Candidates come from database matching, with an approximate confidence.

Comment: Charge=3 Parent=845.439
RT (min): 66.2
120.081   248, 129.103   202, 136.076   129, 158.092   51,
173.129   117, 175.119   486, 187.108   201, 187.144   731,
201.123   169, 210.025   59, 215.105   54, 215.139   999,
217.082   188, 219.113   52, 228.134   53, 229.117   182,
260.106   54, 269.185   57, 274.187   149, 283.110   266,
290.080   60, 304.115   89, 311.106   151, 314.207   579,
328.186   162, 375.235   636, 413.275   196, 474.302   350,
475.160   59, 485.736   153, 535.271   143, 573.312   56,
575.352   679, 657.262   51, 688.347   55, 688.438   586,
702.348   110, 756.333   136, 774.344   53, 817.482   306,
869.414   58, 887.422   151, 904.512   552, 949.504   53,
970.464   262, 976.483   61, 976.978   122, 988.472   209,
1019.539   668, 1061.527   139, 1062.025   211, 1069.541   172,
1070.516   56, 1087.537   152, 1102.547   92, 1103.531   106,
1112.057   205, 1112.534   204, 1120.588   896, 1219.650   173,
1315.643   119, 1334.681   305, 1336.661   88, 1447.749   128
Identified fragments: 158.09 -> y1-NH3 | 173.13 -> int TV-CO | 175.12 -> y1 | 187.11 -> int DV-CO | 187.14 -> a2 | 201.12 -> int TV | 215.11 -> int DV | 215.14 -> b2 | 217.08 -> int TD | 229.12 -> int LD | 260.11 -> int VC(cam) | 274.19 -> y2 | 290.08 -> int C(cam)E | 304.12 -> int TDS | 314.21 -> b3 | 328.19 -> int VLD | 375.24 -> y3 | 413.28 -> b4 | 474.30 -> y4 | 475.16 -> int C(cam)EGQ | 573.31 -> b5 | 575.35 -> y5 | 688.44 -> y6 | 702.35 -> b6 | 817.48 -> y7 | 869.41 -> b8-H2O | 887.42 -> b8 | 904.51 -> y8 | 970.46 -> b9-H2O | 988.47 -> b9 | 1019.54 -> y9 | 1061.53 -> y19 2+ | 1062.03 -> y19 2+ M+1 | 1069.54 -> b10-H2O | 1070.52 -> b10-NH3 | 1087.54 -> b10 | 1102.55 -> y20-NH3 2+ | 1120.59 -> y10 | 1219.65 -> y11 | 1315.64 -> b12 | 1334.68 -> y12 | 1447.75 -> y13
Best hit: TLVVC(cam)EGQTVLDVTDSELTVTVR - confident
Modified residues: carbamidomethylation on C5
Chemical formula: C107H184N28O40S
Calculated mass: 2533.2945 Da
Bonds covered: 20 of 22
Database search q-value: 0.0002
Protein: Laminin subunit alpha 5 (LAMA5, A0ABI7WF80)
Residues: 1342-1364
Observed mass: 2533.295 Da

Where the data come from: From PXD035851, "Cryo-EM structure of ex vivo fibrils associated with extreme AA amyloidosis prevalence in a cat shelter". The sample was prepared from Felis catus. Sample details: strain: domestic short hair; material: kidney; health: AA amyloidosis with renal failure; setting: animal shelter. Proteins were proteolysed with trypsin. Tandem mass spectra were obtained on Q Exactive by means of HCD fragmentation.